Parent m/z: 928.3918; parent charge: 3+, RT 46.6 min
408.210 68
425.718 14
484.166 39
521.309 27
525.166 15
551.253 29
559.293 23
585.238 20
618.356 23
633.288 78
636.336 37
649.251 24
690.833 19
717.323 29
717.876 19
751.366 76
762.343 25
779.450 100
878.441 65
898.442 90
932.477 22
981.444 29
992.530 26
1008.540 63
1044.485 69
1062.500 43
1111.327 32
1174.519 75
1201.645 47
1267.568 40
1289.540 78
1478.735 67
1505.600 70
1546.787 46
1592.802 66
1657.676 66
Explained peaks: 521.309 (y4), 636.336 (y5), 751.366 (y6), 898.442 (y7), 1174.519 (y9), 1289.540 (y10), 1505.600 (y12), 649.251 (b6), 762.343 (b7), 1062.500 (b10), 484.166 (b5-H2O), 1044.485 (b10-H2O), 525.166 (int M[+15.9949]FDD)
Hits:
  EAEDGFLSNVSEDTDEM[+15.9949]FDDLFNK (very likely, 90%)
PTMs: oxidation on M17; Formula: C118H171N27O49S; Matched intensity: 40%; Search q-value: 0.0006; Measured neutral mass: 2782.154 Da; Residues whose order the peaks leave open: E1-F6, S8-V10, S11-E12, D13-T14, E16-M17, L21-K24

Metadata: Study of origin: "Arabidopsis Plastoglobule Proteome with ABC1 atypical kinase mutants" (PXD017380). The sample was obtained from Arabidopsis thaliana. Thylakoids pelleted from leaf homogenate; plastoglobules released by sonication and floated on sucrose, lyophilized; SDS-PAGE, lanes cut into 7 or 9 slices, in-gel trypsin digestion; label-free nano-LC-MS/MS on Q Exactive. Sample conditions: strain: Col-0; time: 2.5 weeks growth; medium: soil, 16 hour photoperiod. The digest was prepared with trypsin. The peptides were measured on Q Exactive.